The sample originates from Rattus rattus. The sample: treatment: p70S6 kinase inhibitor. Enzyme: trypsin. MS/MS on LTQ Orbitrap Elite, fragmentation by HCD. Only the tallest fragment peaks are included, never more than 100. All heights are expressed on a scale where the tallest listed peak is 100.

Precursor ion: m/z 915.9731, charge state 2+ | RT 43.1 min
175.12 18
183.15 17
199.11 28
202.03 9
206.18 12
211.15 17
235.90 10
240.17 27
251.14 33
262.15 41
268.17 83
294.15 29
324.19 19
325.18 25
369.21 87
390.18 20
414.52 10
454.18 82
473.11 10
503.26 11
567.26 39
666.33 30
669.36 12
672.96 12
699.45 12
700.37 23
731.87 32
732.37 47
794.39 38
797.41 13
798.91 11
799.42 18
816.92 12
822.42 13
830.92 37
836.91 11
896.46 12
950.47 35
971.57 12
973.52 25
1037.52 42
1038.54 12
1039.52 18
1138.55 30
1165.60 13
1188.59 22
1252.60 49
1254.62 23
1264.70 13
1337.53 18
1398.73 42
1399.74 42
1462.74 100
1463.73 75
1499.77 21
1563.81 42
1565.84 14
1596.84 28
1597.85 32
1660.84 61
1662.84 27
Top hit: [+57.0215]-IPTPLNTSGVQVIC[+57.0215]M[+15.9949]K [leaning]
Measured neutral mass: 1829.932 Da
Peak annotations: 183.15 -> int. PL-28, 199.11 -> int. PT, 211.15 -> int. PL, 240.17 -> a2, 268.17 -> b2, 294.15 -> y2, 325.18 -> int. PLN, 369.21 -> b3, 454.18 -> y3, 503.26 -> y4-64, 567.26 -> y4, 666.33 -> y5, 731.87 -> y13^2, 732.37 -> y13^2 iso1, 794.39 -> y6, 822.42 -> y15-17^2, 830.92 -> y15^2, 950.47 -> y8, 973.52 -> y9-64, 1037.52 -> y9, 1138.55 -> y10, 1165.60 -> b11, 1252.60 -> y11, 1264.70 -> b12, 1398.73 -> y13-64, 1399.74 -> y13-64 iso1, 1462.74 -> y13, 1563.81 -> y14, 1596.84 -> y15-64, 1660.84 -> y15